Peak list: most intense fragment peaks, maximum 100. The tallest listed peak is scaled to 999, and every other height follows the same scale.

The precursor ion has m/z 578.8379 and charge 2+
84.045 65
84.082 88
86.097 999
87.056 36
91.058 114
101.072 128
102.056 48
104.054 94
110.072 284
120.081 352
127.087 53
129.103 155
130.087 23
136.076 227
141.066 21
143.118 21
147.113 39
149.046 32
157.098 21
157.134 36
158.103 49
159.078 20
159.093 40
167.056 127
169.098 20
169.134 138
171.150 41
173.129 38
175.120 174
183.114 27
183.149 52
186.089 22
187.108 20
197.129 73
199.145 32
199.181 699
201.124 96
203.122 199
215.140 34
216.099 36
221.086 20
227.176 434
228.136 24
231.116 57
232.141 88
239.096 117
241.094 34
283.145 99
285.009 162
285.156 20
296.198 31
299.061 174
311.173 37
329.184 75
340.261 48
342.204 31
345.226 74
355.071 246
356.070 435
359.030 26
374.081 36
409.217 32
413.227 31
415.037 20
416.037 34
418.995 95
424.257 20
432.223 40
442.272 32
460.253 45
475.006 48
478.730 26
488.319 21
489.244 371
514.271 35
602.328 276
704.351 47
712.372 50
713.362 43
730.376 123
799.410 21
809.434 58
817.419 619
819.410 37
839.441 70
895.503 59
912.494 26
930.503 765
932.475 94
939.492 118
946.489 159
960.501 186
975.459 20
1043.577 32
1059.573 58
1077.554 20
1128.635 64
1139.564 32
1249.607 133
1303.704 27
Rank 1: LILSQLGAEGR [0.99]
Chemical formula: C50H89N15O16
Theoretical neutral mass: 1155.6612 Da
Precursor mass error: +0.1 ppm
Intensity explained: 47%
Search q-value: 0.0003
Taxon: Enterobacter cloacae
Observed mass: 1155.661 Da
Residues the ladder does not order: S4-Q5, A8-E9
Peak identities: 84.045 = immonium E-H2O, 86.097 = immonium L/I, 101.072 = immonium Q, 102.056 = immonium E, 173.129 = internal-LS-CO, 175.120 = y1, 183.114 = internal-LS-H2O, 199.181 = a2, 201.124 = internal-LS, 216.099 = internal-SQ, 227.176 = b2, 232.141 = y2, 311.173 = internal-LSQ-H2O, 329.184 = internal-LSQ, 340.261 = b3, 409.217 = y8^2, 432.223 = y4, 489.244 = y5, 602.328 = y6, 712.372 = y7-H2O, 713.362 = y7-NH3, 799.410 = y8-H2O, 817.419 = y8, 912.494 = y9-H2O, 930.503 = y9

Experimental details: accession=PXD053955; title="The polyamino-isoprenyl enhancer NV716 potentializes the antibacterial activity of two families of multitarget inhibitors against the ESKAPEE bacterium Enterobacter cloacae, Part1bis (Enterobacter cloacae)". The analysed material came from Enterobacter cloacae. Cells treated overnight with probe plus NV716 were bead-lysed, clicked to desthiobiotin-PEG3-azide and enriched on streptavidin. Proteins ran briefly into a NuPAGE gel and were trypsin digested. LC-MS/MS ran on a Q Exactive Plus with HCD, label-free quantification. Recorded for this sample: strain: ATCC 23355; material: cell lysate; extract: streptavidin enrichment of click-labelled proteins. Protease: trypsin. Run on Q Exactive Plus. The software merged each recognised isotope cluster into one peak at charge 1.